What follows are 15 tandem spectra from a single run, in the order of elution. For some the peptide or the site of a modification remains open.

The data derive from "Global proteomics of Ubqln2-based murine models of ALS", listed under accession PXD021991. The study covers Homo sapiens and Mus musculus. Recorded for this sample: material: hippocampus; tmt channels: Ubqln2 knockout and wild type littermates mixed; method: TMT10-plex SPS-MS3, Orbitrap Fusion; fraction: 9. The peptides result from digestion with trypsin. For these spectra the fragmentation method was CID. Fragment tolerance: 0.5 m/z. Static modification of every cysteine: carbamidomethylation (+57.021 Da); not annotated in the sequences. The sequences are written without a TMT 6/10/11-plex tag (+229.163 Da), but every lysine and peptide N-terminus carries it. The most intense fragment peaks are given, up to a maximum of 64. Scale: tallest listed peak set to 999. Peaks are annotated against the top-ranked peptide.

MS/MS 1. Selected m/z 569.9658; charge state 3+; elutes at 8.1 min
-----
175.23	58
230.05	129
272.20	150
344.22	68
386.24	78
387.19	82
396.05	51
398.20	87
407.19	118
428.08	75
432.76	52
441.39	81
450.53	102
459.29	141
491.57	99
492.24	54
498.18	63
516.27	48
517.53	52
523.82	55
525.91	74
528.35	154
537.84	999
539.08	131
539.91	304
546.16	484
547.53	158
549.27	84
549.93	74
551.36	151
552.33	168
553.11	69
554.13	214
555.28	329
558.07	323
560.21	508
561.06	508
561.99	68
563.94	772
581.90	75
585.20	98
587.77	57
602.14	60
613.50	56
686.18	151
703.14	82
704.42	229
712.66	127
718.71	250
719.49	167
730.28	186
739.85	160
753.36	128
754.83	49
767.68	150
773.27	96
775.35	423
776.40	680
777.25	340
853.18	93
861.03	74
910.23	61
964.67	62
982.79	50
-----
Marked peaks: {"175.23": "y1 +R", "272.20": "y2 +P", "428.08": "y3 +R", "602.14": "y5 +SS", "703.14": "y6 +T", "581.90": "y11^2", "704.42": "y14^2 +SAS", "459.29": "b3 +ASA", "546.16": "b4 +S", "730.28": "b6 +PS", "554.13": "b10^2", "718.71": "b13^2 +SSR", "767.68": "b14^2 +P", "498.18": "y4-NH3", "585.20": "y5-NH3", "528.35": "b4-H2O", "407.19": "b7-H2O^2", "563.94": "prec-H2O^3"}
Putative peptide: ASASPSTSSTSSRPR
Conf.: almost certain
Mods: only the fixed ones; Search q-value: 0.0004; Organism: Mus musculus

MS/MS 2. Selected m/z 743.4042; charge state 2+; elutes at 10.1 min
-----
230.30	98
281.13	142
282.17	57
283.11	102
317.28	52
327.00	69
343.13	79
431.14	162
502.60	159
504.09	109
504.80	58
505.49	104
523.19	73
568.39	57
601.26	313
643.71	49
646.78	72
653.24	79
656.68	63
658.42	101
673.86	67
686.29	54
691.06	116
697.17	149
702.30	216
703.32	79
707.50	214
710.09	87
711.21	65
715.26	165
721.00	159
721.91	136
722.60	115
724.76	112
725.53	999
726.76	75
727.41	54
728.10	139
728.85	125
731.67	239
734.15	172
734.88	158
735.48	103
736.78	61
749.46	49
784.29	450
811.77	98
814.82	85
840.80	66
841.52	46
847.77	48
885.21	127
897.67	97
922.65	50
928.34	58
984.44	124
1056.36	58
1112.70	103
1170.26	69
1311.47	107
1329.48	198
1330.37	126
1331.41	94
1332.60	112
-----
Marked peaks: {"784.29": "y6", "984.44": "y8 +VT", "317.28": "b1 +S", "601.26": "b5", "702.30": "b6 +T", "1311.47": "b11", "431.14": "y3 or b3", "734.15": "prec-H2O^2", "703.32": "b6 M+1"}
Putative peptide: SGGAVTPQQQQR
Conf.: almost certain
Mods: only the fixed ones; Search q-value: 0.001; Organism: Mus musculus

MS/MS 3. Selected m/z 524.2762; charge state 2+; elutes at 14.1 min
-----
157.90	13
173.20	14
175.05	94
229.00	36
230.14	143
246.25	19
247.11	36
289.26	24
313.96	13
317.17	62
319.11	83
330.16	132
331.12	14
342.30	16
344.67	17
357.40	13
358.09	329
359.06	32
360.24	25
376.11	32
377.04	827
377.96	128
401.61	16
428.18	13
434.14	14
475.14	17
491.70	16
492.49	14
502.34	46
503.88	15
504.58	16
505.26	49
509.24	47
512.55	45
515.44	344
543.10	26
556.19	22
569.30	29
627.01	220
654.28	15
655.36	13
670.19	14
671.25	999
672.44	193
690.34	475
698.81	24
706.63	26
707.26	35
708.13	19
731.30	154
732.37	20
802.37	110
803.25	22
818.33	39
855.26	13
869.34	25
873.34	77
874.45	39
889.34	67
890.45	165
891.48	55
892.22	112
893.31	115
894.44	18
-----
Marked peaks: {"175.05": "y1 +R", "377.04": "y3 +MA", "690.34": "y6 +PTD", "358.09": "b1 +Q", "556.19": "b3 +PT", "671.25": "b4 +D", "802.37": "b5 +M", "873.34": "b6 +A", "229.00": "y2-NH3", "330.16": "a1", "515.44": "prec-H2O^2", "377.96": "y3 M+1", "672.44": "b4 M+1", "803.25": "b5 M+1", "874.45": "b6 M+1"}
Putative peptide: QPTDMAR
Conf.: highly likely
Mods: only the fixed ones; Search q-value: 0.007

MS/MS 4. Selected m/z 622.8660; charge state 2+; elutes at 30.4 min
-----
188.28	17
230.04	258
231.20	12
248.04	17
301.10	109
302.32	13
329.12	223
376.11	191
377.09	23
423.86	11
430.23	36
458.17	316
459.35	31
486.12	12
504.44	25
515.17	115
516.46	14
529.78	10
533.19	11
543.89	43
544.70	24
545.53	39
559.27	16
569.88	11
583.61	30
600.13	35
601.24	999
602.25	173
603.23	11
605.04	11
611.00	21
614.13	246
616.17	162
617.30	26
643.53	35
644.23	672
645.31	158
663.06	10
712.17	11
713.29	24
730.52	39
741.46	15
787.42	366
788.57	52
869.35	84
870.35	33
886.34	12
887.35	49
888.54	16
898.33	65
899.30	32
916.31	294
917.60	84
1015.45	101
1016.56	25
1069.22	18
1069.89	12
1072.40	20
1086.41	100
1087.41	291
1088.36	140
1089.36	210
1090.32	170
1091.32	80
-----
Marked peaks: {"376.11": "y1 +K", "601.24": "y3 +PQ", "787.42": "y5 +GE", "916.31": "y6 +E", "329.12": "b1 +V", "458.17": "b2 +E", "515.17": "b3 +G", "644.23": "b4 +E", "869.35": "b6 +PQ", "898.33": "y6-H2O", "301.10": "a1", "430.23": "a2", "377.09": "y1 M+1", "459.35": "b2 M+1", "602.25": "y3 M+1", "645.31": "b4 M+1", "788.57": "y5 M+1", "870.35": "b6 M+1"}
Putative peptide: VEGEPQK
Conf.: almost certain
Mods: only the fixed ones; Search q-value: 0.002

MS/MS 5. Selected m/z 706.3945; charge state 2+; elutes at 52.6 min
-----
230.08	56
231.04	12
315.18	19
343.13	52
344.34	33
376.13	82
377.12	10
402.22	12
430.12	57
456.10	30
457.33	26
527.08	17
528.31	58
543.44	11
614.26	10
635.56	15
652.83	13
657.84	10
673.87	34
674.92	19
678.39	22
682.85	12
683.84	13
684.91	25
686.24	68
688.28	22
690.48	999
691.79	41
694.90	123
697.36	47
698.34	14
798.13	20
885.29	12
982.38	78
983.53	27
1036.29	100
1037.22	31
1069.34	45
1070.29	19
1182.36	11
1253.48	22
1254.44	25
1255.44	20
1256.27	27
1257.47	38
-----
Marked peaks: {"376.13": "y1 +K", "982.38": "y7", "1069.34": "y8 +S", "343.13": "b1 +L", "430.12": "b2 +S", "614.26": "b4 +PS", "1036.29": "b8", "697.36": "prec-H2O^2", "377.12": "y1 M+1", "983.53": "y7 M+1", "1037.22": "b8 M+1", "1070.29": "y8 M+1"}
Putative peptide: LSPSYGSDK
Conf.: almost certain
Mods: only the fixed ones; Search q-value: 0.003

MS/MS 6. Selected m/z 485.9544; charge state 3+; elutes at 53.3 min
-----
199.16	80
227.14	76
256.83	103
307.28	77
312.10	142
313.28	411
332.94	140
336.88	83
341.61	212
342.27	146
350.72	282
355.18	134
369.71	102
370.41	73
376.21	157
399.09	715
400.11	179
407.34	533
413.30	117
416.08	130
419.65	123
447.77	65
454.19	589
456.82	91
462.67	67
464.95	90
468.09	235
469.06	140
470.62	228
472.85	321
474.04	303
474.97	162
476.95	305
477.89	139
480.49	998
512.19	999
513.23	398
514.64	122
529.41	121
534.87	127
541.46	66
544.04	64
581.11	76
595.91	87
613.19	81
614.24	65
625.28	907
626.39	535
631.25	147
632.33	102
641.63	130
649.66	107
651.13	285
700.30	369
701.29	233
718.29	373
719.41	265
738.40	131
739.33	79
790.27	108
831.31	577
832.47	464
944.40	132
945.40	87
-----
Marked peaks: {"312.10": "y2 +HR", "399.09": "y3 +S", "512.19": "y4 +I", "625.28": "y5 +I", "313.28": "y5^2", "738.40": "y6 +I", "369.71": "y6^2", "413.30": "y7^2 +S", "456.82": "y8^2 +S", "631.25": "b4", "718.29": "b5 +S", "831.31": "b6 +I", "416.08": "b6^2", "944.40": "b7 +I", "472.85": "b7^2", "529.41": "b8^2 +I", "641.63": "b10^2 +SH", "447.77": "y8-H2O^2", "613.19": "b4-H2O", "700.30": "b5-H2O", "350.72": "b5-H2O^2", "407.34": "b6-H2O^2", "400.11": "y3 M+1", "513.23": "y4 M+1", "739.33": "y6 M+1", "945.40": "b7 M+1"}
Putative peptide: VTNSSIIISHR
Conf.: almost certain
Mods: only the fixed ones; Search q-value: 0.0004; Organism: Mus musculus

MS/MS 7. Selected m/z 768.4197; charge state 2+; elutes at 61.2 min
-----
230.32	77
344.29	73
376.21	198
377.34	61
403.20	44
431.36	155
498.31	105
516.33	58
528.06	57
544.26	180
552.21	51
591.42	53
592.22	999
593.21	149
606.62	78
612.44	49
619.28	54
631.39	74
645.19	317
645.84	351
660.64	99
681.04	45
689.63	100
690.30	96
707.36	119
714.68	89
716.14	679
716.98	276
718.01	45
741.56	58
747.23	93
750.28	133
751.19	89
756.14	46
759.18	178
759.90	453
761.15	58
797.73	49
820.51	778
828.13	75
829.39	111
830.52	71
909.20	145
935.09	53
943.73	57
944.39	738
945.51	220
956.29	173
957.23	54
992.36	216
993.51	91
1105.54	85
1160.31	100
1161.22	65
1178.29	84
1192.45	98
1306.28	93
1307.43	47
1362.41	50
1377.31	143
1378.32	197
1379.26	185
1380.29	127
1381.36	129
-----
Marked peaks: {"376.21": "y1 +K", "592.22": "y3 +SE", "707.36": "y4 +D", "820.51": "y5 +I", "992.36": "y7 +GD", "1105.54": "y8 +I", "1192.45": "y9 +S", "344.29": "b1 +N", "431.36": "b2 +S", "544.26": "b3 +I", "716.14": "b5 +GD", "829.39": "b6 +I", "944.39": "b7 +D", "1160.31": "b9 +SE", "690.30": "y4-NH3", "403.20": "a2", "516.33": "a3", "759.18": "prec-H2O^2", "377.34": "y1 M+1", "593.21": "y3 M+1", "716.98": "b5 M+1", "830.52": "b6 M+1", "945.51": "b7 M+1", "993.51": "y7 M+1", "1161.22": "b9 M+1"}
Putative peptide: NSIGDIDSEK
Conf.: almost certain
Mods: only the fixed ones; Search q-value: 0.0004; Organism: Mus musculus

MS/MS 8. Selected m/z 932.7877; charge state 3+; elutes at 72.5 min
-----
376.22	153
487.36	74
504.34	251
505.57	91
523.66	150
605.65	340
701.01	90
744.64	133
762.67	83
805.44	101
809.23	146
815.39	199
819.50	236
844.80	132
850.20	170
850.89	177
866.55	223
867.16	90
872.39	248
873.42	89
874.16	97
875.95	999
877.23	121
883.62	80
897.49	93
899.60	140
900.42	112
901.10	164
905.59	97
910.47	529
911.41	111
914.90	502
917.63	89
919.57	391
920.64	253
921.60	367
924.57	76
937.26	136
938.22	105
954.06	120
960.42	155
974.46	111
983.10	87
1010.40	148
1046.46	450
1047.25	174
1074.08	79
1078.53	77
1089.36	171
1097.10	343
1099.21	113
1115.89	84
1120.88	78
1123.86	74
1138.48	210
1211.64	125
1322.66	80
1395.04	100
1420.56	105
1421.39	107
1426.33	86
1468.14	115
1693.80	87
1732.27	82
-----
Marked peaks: {"376.22": "y1 +K", "504.34": "y2 +Q", "815.39": "y5 +PLT", "872.39": "y6 +G", "1046.46": "y8 +SS", "523.66": "y8^2", "850.89": "y14^2", "809.23": "b5", "937.26": "b6 +Q", "762.67": "b11^2", "819.50": "b12^2 +N", "875.95": "b13^2 +L", "919.57": "b14^2 +S", "487.36": "y2-NH3", "921.60": "y15-H2O^2", "910.47": "b14-H2O^2", "873.42": "y6 M+1"}
Putative peptide: M(ox)NCGTQCPNSQNLSSGPLTQK
Conf.: almost certain
Mods: oxidation on M1; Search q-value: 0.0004; Organism: Mus musculus

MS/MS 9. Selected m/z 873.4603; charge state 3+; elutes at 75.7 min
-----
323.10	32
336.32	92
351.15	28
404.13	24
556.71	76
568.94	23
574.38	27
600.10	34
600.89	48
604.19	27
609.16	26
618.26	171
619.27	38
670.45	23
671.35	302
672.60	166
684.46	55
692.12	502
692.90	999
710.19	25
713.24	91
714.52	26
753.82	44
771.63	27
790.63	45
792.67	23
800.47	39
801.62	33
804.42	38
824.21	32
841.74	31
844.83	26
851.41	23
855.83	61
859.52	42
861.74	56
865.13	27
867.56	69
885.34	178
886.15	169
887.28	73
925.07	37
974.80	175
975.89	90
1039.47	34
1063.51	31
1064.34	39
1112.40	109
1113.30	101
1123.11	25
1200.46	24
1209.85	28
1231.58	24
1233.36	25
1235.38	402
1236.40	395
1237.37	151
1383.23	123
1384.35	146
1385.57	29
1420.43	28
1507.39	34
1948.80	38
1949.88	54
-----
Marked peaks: {"574.38": "y3 +PTK", "671.35": "y4 +P", "336.32": "y4^2", "800.47": "y5 +E", "1112.40": "y8 +PSQ", "556.71": "y8^2", "692.12": "y11^2 +PSS", "790.63": "y13^2 +PV", "925.07": "y16^2 +DPG", "1949.88": "y17 +T", "404.13": "b2 +SS", "885.34": "b7", "1039.47": "b9 +PG", "1235.38": "b11 +PV", "618.26": "b11^2", "710.19": "b13^2 +PS", "753.82": "b14^2 +S", "974.80": "b18^2"}
Putative peptide: SSPPATDPGPVPSSPSQEPPTK
Conf.: almost certain
Mods: only the fixed ones; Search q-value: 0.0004; Organism: Mus musculus

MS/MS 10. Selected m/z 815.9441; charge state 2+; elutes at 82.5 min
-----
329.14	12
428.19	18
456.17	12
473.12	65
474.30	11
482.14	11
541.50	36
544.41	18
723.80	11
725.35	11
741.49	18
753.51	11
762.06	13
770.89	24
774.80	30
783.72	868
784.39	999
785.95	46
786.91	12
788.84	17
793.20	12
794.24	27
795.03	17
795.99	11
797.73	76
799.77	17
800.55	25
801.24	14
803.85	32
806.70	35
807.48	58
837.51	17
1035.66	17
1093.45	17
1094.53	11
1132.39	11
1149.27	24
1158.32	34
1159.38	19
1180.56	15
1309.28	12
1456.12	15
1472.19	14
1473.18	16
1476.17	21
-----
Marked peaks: {"794.24": "y6", "806.70": "prec-H2O^2"}
Putative peptide: GPVQLIQQSEM(ox)R
Conf.: about even

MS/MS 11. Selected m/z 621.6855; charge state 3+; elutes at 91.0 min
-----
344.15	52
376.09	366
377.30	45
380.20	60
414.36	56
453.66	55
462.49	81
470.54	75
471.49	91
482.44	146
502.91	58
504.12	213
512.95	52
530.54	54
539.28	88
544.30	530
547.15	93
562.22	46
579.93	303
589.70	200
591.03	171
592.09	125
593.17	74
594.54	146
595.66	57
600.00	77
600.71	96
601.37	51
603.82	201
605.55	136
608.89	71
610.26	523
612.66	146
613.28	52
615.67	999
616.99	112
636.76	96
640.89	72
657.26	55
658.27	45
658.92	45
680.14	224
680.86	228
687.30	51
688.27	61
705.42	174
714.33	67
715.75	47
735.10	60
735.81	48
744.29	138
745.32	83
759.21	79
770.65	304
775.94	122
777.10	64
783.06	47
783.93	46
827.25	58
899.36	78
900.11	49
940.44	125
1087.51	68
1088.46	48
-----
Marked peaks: {"376.09": "y1 +K", "504.12": "y2 +Q", "591.03": "y3 +S", "705.42": "y4 +N", "462.49": "y6^2 +M(ox)A", "547.15": "y8^2 +GL", "603.82": "y9^2 +I", "657.26": "b4", "827.25": "b6 +IG", "940.44": "b7 +L", "1087.51": "b8 +M(ox)", "579.93": "b9^2 +A", "636.76": "b10^2 +N", "680.86": "b11^2 +S", "744.29": "b12^2 +Q", "687.30": "y4-H2O", "688.27": "y4-NH3", "544.30": "b8^2 or b3", "615.67": "prec-H2O^3", "1088.46": "b8 M+1"}
Putative peptide: GQELIGLM(ox)ANSQK
Conf.: almost certain
Mods: oxidation on M8; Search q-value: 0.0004; Organism: Mus musculus

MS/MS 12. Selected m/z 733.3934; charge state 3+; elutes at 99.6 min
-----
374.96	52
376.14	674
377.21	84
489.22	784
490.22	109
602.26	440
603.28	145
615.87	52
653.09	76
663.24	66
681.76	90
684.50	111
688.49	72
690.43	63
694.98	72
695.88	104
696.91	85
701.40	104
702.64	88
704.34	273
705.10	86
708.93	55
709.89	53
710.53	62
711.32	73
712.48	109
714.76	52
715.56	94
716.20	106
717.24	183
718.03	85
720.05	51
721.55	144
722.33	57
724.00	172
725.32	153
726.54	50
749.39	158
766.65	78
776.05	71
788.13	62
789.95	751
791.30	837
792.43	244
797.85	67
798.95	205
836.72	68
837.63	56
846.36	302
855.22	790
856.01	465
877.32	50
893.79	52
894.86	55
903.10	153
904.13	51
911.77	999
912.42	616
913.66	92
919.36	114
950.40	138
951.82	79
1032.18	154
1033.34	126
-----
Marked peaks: {"376.14": "y1 +K", "489.22": "y2 +L", "602.26": "y3 +L", "749.39": "y4 +F", "950.40": "y7 +GGS", "704.34": "y12^2", "663.24": "b5", "791.30": "b6 +Q", "681.76": "b13^2", "725.32": "b14^2 +S", "798.95": "b15^2 +F", "911.77": "b17^2 +LL", "716.20": "b14-H2O^2", "789.95": "b15-H2O^2", "846.36": "b16-H2O^2 or y15-H2O^2", "855.22": "b16^2 or y15^2", "377.21": "y1 M+1", "490.22": "y2 M+1", "603.28": "y3 M+1", "792.43": "b6 M+1"}
Putative peptide: ATSSSQPSGSEGGSFLLK
Conf.: almost certain
Mods: only the fixed ones; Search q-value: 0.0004

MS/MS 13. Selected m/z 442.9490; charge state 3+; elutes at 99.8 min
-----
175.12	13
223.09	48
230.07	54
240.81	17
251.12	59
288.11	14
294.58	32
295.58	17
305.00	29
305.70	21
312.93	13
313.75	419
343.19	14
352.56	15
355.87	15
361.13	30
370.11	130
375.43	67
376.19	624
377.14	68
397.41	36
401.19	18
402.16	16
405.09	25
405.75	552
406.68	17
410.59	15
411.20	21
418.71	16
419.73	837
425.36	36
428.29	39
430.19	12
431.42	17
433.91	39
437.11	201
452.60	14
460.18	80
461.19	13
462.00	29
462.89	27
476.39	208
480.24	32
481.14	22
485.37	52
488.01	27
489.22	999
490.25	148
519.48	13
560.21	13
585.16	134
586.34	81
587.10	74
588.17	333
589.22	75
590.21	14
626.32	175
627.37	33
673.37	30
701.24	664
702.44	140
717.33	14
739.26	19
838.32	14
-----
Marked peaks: {"376.19": "y1 +K", "489.22": "y2 +L", "626.32": "y3 +H", "313.75": "y3^2", "370.11": "y4^2 +L", "361.13": "b1 +M", "460.18": "b2 +V", "588.17": "b3 +Q", "701.24": "b4 +L", "419.73": "b5^2 +H", "476.39": "b6^2 +L", "437.11": "prec-H2O^3", "377.14": "y1 M+1", "461.19": "b2 M+1", "490.25": "y2 M+1", "589.22": "b3 M+1", "627.37": "y3 M+1"}
Putative peptide: MVQLHLK
Conf.: almost certain
Mods: only the fixed ones; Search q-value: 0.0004

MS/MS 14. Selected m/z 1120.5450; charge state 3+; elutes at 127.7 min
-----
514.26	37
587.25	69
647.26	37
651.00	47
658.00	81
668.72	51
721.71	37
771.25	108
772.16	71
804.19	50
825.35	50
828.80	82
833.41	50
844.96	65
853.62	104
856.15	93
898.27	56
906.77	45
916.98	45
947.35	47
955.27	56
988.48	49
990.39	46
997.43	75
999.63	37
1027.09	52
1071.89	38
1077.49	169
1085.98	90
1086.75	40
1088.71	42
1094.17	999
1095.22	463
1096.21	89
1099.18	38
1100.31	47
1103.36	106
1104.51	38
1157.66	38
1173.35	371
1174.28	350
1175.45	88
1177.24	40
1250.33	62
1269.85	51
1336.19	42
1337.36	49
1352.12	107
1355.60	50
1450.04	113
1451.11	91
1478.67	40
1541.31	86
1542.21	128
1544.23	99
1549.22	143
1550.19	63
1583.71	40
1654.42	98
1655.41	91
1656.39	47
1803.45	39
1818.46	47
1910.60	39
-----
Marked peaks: {"833.41": "y7", "947.35": "y8 +N", "1173.35": "y10 +PE", "668.72": "y11^2 +Y", "853.62": "y15^2", "1352.12": "y24^2", "658.00": "b6", "997.43": "b9 +PEI", "1541.31": "b14", "771.25": "b14^2", "1654.42": "b15 +I", "856.15": "b16^2 +G", "955.27": "b18^2 +VV", "1094.17": "b20^2 +NY", "1355.60": "b25-H2O^2", "1655.41": "b15 M+1"}
Putative peptide: GGEGGAPEINCNGVIGVVNYPENSNNETLR
Conf.: highly likely
Mods: only the fixed ones; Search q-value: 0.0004; Organism: Mus musculus

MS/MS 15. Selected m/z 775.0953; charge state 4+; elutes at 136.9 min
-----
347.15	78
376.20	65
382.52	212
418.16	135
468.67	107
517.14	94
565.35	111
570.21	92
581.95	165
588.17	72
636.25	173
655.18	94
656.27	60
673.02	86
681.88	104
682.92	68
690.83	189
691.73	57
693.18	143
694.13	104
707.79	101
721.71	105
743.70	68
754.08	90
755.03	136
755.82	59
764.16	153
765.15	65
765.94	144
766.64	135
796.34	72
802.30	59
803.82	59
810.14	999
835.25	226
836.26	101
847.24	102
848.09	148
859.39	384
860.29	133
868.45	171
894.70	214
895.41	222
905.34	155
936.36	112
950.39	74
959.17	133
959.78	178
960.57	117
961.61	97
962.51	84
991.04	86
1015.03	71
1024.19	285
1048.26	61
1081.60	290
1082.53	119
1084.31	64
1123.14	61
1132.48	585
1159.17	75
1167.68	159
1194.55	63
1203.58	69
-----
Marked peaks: {"588.17": "y4", "707.79": "y11^2", "810.14": "y13^2 +GF", "859.39": "y14^2 +V", "894.70": "y15^2 +A", "959.78": "y16^2 +E", "1024.19": "y17^2 +E", "1081.60": "y18^2 +D", "755.03": "y19^3 +T", "1167.68": "y20^2 +A", "802.30": "y21^3 +A", "418.16": "b2 +MG", "565.35": "b3 +F", "693.18": "b4 +Q", "764.16": "b5 +A", "835.25": "b6 +A", "936.36": "b7 +T", "570.21": "y4-H2O", "950.39": "y16-H2O^2", "765.15": "b5 M+1", "836.26": "b6 M+1"}
Putative peptide: MGFQAATDEEAVGFAHCDDLDFEHR
Conf.: almost certain
Mods: only the fixed ones; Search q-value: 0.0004